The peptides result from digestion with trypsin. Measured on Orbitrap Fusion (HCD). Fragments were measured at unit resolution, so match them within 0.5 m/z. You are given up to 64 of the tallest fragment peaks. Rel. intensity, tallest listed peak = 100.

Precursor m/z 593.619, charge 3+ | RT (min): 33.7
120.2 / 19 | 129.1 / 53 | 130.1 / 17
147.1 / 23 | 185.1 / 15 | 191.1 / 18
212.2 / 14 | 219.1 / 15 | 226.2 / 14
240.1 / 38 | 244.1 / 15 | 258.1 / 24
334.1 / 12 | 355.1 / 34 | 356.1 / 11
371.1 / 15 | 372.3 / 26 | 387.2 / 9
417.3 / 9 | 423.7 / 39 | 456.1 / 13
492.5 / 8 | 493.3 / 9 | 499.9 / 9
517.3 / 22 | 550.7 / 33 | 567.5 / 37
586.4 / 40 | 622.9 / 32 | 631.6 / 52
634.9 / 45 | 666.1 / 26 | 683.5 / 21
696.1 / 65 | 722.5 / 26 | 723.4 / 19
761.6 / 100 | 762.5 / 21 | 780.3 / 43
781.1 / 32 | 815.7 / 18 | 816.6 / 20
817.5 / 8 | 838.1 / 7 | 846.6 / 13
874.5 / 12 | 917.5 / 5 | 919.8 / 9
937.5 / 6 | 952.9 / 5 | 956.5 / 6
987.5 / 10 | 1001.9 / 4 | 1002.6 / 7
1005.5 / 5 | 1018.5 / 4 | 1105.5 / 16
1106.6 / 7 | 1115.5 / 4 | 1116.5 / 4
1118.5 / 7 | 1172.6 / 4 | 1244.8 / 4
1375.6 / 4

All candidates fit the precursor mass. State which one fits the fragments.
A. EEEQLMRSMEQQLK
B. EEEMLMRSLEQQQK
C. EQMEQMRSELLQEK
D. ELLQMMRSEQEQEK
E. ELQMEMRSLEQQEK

Candidate C. The b and y ions that match come to 5 for A, 5 for B, 12 for C, 6 for D and 9 for E.

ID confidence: high, 99%
Fragment assignments:
* 761.6 = y12^2
* 696.1 = y11^2
* 129.1 = y1-H2O
* 631.6 = y10^2
* 423.7 = y7^2
* 240.1 = b2-H2O
* 567.5 = y9^2
* 550.7 = y13^3
* 258.1 = b2
* 147.1 = y1
* 517.3 = y4
* 816.6 = y13-H2O^2 or b13^2
* 371.1 = b3-H2O
* 846.6 = y7
* 387.2 = y3-NH3
* 1002.6 = y8
* 1116.5 = y9-NH3
* 1375.6 = b11
* 1115.5 = y9-H2O